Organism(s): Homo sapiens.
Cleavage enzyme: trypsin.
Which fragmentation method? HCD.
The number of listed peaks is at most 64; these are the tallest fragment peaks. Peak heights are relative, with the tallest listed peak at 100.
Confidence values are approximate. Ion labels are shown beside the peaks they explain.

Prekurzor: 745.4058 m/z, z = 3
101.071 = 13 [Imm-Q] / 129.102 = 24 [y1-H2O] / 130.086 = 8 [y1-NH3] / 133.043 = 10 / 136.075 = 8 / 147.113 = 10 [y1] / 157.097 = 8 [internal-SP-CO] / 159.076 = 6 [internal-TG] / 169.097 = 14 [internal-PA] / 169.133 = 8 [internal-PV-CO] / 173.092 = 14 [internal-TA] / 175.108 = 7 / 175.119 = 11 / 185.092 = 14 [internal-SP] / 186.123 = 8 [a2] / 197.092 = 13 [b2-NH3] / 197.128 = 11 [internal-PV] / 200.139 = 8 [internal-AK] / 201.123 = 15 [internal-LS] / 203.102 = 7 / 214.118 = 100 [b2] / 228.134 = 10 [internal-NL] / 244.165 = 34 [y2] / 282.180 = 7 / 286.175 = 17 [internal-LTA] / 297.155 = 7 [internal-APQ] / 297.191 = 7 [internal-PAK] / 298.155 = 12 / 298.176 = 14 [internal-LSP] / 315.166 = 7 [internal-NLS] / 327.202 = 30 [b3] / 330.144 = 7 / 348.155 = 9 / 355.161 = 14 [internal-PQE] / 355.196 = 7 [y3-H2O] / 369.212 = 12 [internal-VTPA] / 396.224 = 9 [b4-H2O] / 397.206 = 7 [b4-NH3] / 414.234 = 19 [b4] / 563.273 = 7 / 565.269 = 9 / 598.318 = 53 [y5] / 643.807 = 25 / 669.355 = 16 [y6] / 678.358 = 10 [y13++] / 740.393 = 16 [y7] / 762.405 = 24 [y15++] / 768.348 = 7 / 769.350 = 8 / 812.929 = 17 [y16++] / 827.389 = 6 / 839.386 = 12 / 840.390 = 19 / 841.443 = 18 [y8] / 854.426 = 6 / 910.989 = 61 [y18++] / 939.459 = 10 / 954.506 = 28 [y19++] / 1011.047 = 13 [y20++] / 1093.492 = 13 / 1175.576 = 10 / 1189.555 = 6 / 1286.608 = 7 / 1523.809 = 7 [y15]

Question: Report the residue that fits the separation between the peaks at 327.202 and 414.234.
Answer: A residue mass of 87.032, that of serine (S), matches the observed gap of 87.032.

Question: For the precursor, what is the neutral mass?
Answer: 2233.196 Da = 3 × (m/z − 1.00728).

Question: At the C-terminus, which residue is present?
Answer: Lysine, written K.

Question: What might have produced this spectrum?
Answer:
1) VNLSPVTPAKDTGLTAAPQEPK (99%)

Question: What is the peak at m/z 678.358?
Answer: m/z: 678.358 | Ion: y13++ | Description: the last 13 residues (KDTGLTAAPQEPK), charge 2+

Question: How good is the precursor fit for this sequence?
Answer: The m/z calculates to 745.4057, so the error is +0.1 ppm.

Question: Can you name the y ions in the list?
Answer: y1, y2, y5, y6, y7, y8, y13, y15, y16, y18, y19 and y20.

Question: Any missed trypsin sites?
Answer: 1 missed: after K10.